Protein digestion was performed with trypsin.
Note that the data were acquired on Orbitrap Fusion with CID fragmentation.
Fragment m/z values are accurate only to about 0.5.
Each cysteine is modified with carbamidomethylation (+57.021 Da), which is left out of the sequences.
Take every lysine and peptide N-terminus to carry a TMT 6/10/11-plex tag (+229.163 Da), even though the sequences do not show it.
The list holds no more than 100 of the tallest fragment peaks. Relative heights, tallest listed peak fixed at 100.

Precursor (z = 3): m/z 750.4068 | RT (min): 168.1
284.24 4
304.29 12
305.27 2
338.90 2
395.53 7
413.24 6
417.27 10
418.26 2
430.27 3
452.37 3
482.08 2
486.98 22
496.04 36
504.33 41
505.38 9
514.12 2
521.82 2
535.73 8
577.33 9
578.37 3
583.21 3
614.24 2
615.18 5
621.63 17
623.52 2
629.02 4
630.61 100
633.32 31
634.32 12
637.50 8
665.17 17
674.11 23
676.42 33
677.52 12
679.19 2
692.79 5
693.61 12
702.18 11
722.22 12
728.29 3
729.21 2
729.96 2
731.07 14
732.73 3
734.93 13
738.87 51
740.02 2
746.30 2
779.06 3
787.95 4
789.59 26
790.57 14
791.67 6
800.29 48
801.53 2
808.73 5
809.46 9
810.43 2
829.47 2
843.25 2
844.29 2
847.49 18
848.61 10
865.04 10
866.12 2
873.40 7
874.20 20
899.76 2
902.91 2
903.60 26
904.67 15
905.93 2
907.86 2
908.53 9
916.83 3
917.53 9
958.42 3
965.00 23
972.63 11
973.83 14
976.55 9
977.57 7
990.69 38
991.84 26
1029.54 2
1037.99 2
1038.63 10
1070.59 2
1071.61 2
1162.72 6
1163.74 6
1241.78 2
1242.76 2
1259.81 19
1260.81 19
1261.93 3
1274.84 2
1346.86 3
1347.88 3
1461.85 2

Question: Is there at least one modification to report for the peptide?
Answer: No, none.

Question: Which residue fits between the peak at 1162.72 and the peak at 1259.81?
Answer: The interval measures 97.09 and matches proline (P), residue mass 97.05.

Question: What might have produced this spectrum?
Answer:
- SIFVLNSPWETLESLER, very strong, 99%

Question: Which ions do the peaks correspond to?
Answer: y_2 at 304.29 | y_3 at 417.27 | y_3 M+1 at 418.26 | b_2 at 430.27 | b_7^2+ at 496.04 | y_4 at 504.33 | y_4 M+1 at 505.38 | b_3 at 577.33 | b_3 M+1 at 578.37 | y_10^2+ at 630.61 | y_5 at 633.32 | y_5 M+1 at 634.32 | b_9^2+ at 637.50 | y_11^2+ at 674.11 | b_4 at 676.42 | b_4 M+1 at 677.52 | b_10^2+ at 702.18 | y_12^2+ at 731.07 | y_6 at 746.30 | b_5 at 789.59 | b_5 M+1 at 790.57 | b_12-H2O^2+ at 800.29 | y_7 at 847.49 | y_7 M+1 at 848.61 | b_6 at 903.60 | b_6 M+1 at 904.67 | b_7-H2O at 972.63 | b_15^2+ at 973.83 | y_8 at 976.55 | b_7 at 990.69 | b_7 M+1 at 991.84 | y_9 at 1162.72 | y_10 at 1259.81

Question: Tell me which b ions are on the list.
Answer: b2, b3, b4, b5, b6, b7, b9, b10 and b15.

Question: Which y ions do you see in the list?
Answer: y2, y3, y4, y5, y6, y7, y8, y9, y10, y11 and y12.

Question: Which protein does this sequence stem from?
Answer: Pyruvate:ferredoxin oxidoreductase (PAPYR_7937, A0ABQ8UEB4), residues 555 to 571.